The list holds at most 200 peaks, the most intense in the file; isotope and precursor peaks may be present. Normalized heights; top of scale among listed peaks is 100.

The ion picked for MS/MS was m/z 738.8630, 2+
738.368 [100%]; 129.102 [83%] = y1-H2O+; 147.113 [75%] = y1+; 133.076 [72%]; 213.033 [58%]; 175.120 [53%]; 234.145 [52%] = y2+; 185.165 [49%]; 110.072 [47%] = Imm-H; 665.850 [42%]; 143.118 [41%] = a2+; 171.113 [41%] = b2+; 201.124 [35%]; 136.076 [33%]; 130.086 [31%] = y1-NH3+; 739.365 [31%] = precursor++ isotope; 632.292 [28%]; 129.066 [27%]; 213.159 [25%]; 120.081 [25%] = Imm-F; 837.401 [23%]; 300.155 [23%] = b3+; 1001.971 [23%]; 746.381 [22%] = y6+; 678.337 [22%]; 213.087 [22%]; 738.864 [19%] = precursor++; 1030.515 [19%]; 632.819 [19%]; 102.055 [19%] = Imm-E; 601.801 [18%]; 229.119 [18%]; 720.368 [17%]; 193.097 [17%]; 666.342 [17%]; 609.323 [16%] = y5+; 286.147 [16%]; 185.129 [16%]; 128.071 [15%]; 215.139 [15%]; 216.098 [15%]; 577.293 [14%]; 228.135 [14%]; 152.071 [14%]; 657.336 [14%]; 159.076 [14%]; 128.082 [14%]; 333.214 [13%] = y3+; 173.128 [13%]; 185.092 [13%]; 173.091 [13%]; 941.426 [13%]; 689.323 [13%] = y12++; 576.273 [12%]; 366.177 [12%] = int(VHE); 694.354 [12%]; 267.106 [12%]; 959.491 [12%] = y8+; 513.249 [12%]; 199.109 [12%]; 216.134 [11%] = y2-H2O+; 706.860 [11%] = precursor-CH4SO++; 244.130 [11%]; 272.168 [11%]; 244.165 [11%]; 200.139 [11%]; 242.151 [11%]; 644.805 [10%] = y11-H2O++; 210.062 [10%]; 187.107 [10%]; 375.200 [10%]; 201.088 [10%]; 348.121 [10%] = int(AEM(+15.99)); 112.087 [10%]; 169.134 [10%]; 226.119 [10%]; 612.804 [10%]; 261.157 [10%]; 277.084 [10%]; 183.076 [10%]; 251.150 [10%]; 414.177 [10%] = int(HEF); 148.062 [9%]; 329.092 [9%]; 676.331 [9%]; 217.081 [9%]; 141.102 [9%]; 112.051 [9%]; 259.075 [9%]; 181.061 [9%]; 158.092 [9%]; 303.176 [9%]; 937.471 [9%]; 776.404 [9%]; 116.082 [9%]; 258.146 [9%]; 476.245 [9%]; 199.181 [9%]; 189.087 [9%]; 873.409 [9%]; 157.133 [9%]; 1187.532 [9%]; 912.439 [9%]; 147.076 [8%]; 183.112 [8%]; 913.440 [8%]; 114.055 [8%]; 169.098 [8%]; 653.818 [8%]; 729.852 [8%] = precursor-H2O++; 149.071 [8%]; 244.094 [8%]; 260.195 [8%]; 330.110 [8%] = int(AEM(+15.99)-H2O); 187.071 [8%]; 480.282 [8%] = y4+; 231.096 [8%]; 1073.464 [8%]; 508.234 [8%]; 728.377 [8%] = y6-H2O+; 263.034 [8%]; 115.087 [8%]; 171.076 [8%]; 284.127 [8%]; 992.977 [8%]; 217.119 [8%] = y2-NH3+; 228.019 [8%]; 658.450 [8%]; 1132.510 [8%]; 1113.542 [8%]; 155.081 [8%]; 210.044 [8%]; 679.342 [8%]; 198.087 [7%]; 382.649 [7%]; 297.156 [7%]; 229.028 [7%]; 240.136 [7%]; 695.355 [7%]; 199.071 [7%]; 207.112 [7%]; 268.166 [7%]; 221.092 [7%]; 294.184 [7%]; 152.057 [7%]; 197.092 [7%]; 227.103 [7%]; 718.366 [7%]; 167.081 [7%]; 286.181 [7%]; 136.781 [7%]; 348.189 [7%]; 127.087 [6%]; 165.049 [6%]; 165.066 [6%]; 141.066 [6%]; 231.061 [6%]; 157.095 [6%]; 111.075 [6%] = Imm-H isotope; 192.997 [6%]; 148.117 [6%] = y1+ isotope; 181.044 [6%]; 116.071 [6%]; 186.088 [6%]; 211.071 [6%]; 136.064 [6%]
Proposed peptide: VAEM(+15.99)ANVHEFVSK [confident]
Mods: oxidation on M4 | Molecular formula: C64H101N17O21S | Precursor mass error: +2.4 ppm | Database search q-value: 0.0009 | Organism: Caenorhabditis elegans | Residues whose order the peaks leave open: M4-A5, N6-V7

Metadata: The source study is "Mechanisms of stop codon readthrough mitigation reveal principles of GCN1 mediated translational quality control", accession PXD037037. The study covers Caenorhabditis elegans and Homo sapiens. Peptides were generated by digestion with trypsin. Mass spectrometer: Q Exactive HF. Fragmentation method: HCD.